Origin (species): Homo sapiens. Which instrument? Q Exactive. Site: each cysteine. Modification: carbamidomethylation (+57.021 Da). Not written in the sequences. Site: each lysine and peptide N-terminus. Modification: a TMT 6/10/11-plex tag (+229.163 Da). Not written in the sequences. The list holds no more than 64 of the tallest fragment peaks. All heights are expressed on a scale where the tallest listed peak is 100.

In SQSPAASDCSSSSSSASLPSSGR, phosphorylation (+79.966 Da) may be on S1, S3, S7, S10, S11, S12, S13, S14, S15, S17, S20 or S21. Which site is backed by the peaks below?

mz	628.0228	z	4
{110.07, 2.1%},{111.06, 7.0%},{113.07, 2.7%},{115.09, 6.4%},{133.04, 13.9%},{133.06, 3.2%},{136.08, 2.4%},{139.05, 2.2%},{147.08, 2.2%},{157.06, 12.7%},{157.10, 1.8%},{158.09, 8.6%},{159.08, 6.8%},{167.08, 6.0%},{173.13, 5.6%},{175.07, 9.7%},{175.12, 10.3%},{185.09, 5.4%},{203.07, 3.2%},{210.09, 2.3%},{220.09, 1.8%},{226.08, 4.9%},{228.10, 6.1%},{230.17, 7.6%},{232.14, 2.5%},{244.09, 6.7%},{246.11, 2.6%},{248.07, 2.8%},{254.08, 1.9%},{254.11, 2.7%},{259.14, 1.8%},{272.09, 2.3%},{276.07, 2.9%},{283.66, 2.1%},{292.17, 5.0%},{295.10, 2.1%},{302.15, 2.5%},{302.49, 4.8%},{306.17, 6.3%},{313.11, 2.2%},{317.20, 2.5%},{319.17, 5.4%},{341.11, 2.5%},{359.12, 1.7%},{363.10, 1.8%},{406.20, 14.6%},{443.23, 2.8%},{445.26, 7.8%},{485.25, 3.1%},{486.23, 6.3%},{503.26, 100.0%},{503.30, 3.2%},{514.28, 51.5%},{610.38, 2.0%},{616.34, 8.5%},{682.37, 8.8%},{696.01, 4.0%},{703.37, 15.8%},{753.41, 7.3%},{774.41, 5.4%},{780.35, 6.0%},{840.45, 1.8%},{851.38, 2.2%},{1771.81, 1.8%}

The site is S3, and the peptide is written SQS(ph)PAASDCSSSSSSASLPSSGR. The modification must be on S3, not on S1, to fit b1 at 317.20 and b2 at 445.26. S3 fits b5 at 780.35 and b6 at 851.38; the alternative, S7, fails to. Take b5 at 780.35 and b6 at 851.38: this evidence fits S3 and not S10.

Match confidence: secure, 99%
Assignments: {"y5": 503.26, "b3-H3PO4": 514.28, "y7": 703.37, "y4": 406.20, "Imm-C(cam)": 133.04, "int. SS-H2O": 157.06, "y1": 175.12, "int. SS": 175.07, "b5-H3PO4": 682.37, "y1-NH3": 158.09, "y6": 616.34, "b2": 445.26, "intact tag": 230.17, "b6-H3PO4": 753.41, "int. AS": 159.08, "y5-NH3": 486.23, "int. SSA-H2O": 228.10, "b5": 780.35, "int. PS-H2O": 167.08, "int. PS": 185.09, "y8": 774.41, "y3": 319.17, "int. SD": 203.07, "y5-H2O": 485.25, "int. DC": 276.07, "int. CS": 248.07, "int. SSA": 246.11, "y2": 232.14, "b1": 317.20, "y3-NH3": 302.15, "int. SS-CO": 147.08, "b6": 851.38, "int. PS-CO": 157.10, "b7-H3PO4": 840.45, "int. SDC": 363.10}